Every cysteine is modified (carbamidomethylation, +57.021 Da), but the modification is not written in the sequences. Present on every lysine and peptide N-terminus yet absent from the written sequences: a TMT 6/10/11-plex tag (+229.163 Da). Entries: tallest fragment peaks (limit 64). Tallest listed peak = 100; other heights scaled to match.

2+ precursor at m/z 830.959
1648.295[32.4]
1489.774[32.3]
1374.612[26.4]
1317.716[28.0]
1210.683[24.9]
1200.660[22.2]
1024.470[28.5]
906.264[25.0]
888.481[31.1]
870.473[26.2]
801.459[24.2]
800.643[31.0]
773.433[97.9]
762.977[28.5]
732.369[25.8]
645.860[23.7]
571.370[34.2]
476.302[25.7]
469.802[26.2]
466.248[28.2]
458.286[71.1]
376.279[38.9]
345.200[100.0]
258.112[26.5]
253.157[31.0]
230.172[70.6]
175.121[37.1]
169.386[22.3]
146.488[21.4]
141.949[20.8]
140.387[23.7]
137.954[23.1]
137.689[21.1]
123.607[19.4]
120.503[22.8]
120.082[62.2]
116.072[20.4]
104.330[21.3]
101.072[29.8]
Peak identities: Q immonium at 101.07; y1 at 175.12; cleaved tag at 230.17; b1 at 345.20; b2 at 458.29; b3 at 571.37; b5 at 773.43; y7-H2O at 870.47; y7 at 888.48
Best candidate: DLLSDLEQEITR (90%)
Modifications: only the fixed ones
Theoretical neutral mass: 1659.8882 Da
Backbone bonds with an ion: 5 of 11
Source protein: mRNA export factor GLE1 (Gle1, Q8R322)
Position in protein: 322-333
Precursor neutral mass: 1659.903 Da
Residues whose order the peaks leave open: S4-D5, L6-T11

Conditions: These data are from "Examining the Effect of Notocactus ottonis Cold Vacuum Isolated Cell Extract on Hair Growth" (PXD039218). Sample details: organism: Mus musculus; material: skin; treatment: vehicle (propylene glycol, ethanol, water); time: 1 week; fraction: 4. Proteolysis was carried out with trypsin. Which instrument and fragmentation? Q Exactive and HCD.